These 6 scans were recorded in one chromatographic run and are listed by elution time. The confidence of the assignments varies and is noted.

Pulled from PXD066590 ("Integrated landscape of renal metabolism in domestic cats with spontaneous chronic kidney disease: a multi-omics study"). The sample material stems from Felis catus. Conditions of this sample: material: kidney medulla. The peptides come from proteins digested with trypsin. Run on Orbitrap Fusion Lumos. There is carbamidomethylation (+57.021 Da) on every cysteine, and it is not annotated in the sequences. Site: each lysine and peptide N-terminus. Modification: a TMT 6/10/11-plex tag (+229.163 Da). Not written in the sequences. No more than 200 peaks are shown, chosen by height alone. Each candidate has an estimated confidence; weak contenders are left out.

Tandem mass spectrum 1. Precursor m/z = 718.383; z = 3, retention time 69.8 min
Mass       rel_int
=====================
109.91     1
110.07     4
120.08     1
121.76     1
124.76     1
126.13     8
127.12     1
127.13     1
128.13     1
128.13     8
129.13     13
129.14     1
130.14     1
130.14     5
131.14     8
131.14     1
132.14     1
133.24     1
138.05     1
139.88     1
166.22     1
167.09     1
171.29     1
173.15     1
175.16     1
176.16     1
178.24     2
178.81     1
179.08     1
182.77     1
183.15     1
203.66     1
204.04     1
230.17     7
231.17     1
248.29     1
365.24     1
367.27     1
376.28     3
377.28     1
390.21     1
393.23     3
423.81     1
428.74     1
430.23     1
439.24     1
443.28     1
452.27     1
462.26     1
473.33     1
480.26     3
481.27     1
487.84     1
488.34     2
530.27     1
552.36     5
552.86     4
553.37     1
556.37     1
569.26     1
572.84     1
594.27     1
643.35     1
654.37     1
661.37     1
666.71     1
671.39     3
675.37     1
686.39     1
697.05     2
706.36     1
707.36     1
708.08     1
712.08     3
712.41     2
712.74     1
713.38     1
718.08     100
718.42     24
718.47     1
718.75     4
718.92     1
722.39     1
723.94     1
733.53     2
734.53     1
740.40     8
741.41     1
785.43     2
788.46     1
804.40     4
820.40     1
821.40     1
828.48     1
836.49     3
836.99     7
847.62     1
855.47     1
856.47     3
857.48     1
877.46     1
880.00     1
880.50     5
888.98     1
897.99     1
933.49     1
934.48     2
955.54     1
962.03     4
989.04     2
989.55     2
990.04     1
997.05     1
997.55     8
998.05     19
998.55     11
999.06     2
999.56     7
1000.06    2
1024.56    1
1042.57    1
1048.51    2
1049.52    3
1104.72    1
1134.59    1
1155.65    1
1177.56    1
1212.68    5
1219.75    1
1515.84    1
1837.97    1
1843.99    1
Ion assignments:
390.21 y(4)
594.27 y(6)
707.36 y(7)
804.40 y(8)
443.28 b(2)
556.37 b(3)
671.39 b(4)
785.43 b(6)
856.47 b(7)
955.54 b(8)
1042.57 b(9)
1155.65 b(10)
1212.68 b(11)
675.37 b(12)^2
530.27 y(6)-CH4SO
643.35 y(7)-CH4SO
740.40 y(8)-CH4SO
877.46 y(9)-CH4SO
934.48 y(10)-CH4SO
1134.59 y(12)-CH4SO
654.37 b(4)-NH3
1024.56 b(9)-H2O
1843.99 b(18)-CH4SO
828.48 a(7)
697.05 precursor-CH4SO^3
110.07 H immonium
230.17 cleaved tag
126.13 tag reporter
127.12 tag reporter
127.13 tag reporter
128.13 tag reporter
128.13 tag reporter
129.13 tag reporter
129.14 tag reporter
130.14 tag reporter
130.14 tag reporter
131.14 tag reporter
131.14 tag reporter
132.14 tag reporter 13C
231.17 cleaved tag 13C
741.41 y(8)-CH4SO 13C
857.48 b(7) 13C
Match: VNIN[+0.9840]GGAVSLGHPIGM[+15.9949]SGAR
Certainty: high, 99%
Modified residues: deamidation on N4 and oxidation on M16; Molecular formula: C88[13C]4H154N27[15N]O29S; Matched intensity: 28%; Organism: Felis catus

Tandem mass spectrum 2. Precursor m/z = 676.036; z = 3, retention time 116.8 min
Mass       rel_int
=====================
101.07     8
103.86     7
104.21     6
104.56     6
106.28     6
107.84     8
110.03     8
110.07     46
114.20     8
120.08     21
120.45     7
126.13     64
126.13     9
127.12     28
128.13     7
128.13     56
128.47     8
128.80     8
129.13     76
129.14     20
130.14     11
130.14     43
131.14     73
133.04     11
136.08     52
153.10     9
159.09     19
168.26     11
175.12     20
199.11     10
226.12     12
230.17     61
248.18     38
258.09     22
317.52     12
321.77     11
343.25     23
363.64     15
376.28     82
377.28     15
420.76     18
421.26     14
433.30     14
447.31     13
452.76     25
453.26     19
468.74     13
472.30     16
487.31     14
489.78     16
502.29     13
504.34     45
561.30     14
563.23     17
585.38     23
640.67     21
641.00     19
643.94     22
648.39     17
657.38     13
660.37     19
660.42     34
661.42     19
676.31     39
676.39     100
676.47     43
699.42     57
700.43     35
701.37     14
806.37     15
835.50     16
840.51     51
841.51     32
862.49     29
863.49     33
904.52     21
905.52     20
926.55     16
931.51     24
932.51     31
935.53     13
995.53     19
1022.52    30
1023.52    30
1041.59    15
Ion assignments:
376.28 y(1)
504.34 y(2)
660.42 y(4)
904.52 y(6)
452.76 y(6)^2
502.29 y(7)^2
343.25 b(1)
472.30 b(2)
585.38 b(3)
699.42 b(4)
862.49 b(5)
1022.52 b(6)
487.31 y(2)-NH3
840.51 y(6)-CH4SO
420.76 y(6)-CH4SO^2
101.07 Q immonium
133.04 C(cam) immonium
136.08 Y immonium
230.17 cleaved tag
126.13 tag reporter
126.13 tag reporter
127.12 tag reporter
128.13 tag reporter
128.13 tag reporter
129.13 tag reporter
129.14 tag reporter
130.14 tag reporter
130.14 tag reporter
131.14 tag reporter
377.28 y(1) 13C
421.26 y(6)-CH4SO^2 13C
453.26 y(6)^2 13C
700.43 b(4) 13C
841.51 y(6)-CH4SO 13C
863.49 b(5) 13C
905.52 y(6) 13C
1023.52 b(6) 13C
Match: LELNYCVPM[+15.9949]GVQK with an M+1 precursor
Certainty: high, 98%
Modified residues: oxidation on M9; Molecular formula: C84[13C]8H151N19[15N]2O25S2; Matched intensity: 58%; Organism: Felis catus

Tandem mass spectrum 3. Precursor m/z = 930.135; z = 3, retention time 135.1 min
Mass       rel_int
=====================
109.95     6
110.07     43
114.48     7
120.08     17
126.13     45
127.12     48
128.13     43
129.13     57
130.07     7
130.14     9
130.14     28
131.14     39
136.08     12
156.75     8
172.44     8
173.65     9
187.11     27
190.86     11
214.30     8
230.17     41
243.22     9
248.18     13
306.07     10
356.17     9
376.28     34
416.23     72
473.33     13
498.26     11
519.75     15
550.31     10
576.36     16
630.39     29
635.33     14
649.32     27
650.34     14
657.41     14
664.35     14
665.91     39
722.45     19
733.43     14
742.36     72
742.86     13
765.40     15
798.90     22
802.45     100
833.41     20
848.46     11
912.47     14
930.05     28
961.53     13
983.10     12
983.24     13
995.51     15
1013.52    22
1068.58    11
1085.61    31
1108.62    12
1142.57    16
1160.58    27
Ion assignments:
376.28 y(1)
733.43 y(4)
848.46 y(5)
961.53 y(6)
416.23 b(2)
650.34 b(4)
519.75 b(7)^2
110.07 H immonium
120.08 F immonium
230.17 cleaved tag
126.13 tag reporter
127.12 tag reporter
128.13 tag reporter
129.13 tag reporter
130.14 tag reporter
130.14 tag reporter
131.14 tag reporter
Match: ADPHLCDFLENHFLDEEVK with an M+2 precursor
Certainty: fairly high, 90%
Modified residues: only the fixed ones; Molecular formula: C119[13C]8H190N28[15N]2O38S; Matched intensity: 41%

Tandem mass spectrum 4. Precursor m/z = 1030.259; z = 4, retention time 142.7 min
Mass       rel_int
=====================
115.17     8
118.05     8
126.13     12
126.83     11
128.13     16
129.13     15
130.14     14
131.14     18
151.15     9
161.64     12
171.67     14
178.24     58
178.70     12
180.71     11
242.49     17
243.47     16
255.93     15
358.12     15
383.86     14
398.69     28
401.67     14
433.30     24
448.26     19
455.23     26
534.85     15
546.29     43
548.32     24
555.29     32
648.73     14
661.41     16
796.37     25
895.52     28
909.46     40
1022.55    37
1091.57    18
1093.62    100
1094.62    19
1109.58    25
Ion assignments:
433.30 y(2)
548.32 y(3)
661.41 y(4)
895.52 y(6)
448.26 y(6)^2
1093.62 y(8)
796.37 b(5)
398.69 b(5)^2
909.46 b(6)
455.23 b(6)^2
1022.55 b(7)
1109.58 b(8)
555.29 b(8)^2
1091.57 b(8)-H2O
546.29 b(8)-H2O^2
126.13 tag reporter
128.13 tag reporter
129.13 tag reporter
130.14 tag reporter
131.14 tag reporter
1094.62 y(8) 13C
Match: HDQEGLLSMANAGCNTN[+0.9840]GSQFFITTVPTPHLDGK with an M+1 precursor
Certainty: medium, 65%
Could also be: HDQEGLLSMANAGCN[+0.9840]TNGSQFFITTVPTPHLDGK with an M+1 precursor (very low, 10%); HDQEGLLSMAN[+0.9840]AGCNTNGSQFFITTVPTPHLDGK with an M+1 precursor (very low, 10%)
Organism: Felis catus

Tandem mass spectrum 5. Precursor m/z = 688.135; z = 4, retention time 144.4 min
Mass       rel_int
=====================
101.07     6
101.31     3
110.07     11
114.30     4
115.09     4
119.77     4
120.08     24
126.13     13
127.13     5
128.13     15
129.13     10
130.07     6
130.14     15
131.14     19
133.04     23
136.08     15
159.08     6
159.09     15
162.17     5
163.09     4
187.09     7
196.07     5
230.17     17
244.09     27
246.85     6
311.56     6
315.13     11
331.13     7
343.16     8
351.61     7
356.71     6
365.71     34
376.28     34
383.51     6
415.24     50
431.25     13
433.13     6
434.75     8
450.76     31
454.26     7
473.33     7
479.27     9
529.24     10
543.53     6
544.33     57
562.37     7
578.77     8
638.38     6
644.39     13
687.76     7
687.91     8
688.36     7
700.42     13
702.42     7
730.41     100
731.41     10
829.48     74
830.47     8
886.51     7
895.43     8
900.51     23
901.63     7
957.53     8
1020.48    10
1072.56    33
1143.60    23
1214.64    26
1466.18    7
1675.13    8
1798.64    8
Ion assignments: none
Match: no confident match

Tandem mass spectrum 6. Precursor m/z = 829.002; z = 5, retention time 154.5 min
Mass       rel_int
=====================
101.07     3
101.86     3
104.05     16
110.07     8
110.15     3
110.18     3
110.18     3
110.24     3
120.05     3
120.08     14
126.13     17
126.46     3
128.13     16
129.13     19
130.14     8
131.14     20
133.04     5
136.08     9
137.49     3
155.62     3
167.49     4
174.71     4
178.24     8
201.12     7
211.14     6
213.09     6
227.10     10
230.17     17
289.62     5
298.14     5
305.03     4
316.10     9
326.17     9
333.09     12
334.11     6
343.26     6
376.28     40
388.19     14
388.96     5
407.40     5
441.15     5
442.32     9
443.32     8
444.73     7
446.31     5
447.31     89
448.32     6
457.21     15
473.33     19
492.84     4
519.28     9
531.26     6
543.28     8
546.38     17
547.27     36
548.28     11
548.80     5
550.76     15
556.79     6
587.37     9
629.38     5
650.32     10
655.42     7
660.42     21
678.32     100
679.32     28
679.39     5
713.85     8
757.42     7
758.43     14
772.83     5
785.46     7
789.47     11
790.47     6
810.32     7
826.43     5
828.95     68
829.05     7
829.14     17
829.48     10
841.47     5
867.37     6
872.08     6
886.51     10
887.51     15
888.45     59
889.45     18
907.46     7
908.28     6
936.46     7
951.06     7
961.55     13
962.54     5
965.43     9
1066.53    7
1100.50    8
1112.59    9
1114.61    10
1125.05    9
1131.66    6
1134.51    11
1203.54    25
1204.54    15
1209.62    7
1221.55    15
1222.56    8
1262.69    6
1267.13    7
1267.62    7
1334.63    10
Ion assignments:
376.28 y(1)
447.31 y(2)
546.38 y(3)
660.42 y(4)
789.47 y(5)
961.55 y(7)
1131.66 y(9)
1262.69 y(10)
907.46 y(14)^2
1209.62 y(20)^2
1267.13 y(21)^2
547.27 b(3)
678.32 b(4)
888.45 b(6)
1134.51 b(8)
1221.55 b(9)
1334.63 b(10)
1203.54 b(9)-H2O
519.28 a(3)
650.32 a(4)
201.12 internal SI
211.14 internal PL
316.10 internal MDS-H2O
333.09 internal CDG
334.11 internal MDS
457.21 internal PLMD
104.05 M immonium
110.07 H immonium
120.08 F immonium
133.04 C(cam) immonium
136.08 Y immonium
230.17 cleaved tag
126.13 tag reporter
128.13 tag reporter
129.13 tag reporter
130.14 tag reporter
131.14 tag reporter
448.32 y(2) 13C
548.28 b(3) 13C
679.32 b(4) 13C
790.47 y(5) 13C
889.45 b(6) 13C
1204.54 b(9)-H2O 13C
1222.56 b(9) 13C
Match: MGEMPLMDSILCDGLTDAFHNYHMGITAENVAK with an M+1 precursor
Certainty: high, 98%
Modified residues: only the fixed ones; Molecular formula: C173[13C]8H285N43[15N]2O55S5; Matched intensity: 60%; Organism: Felis catus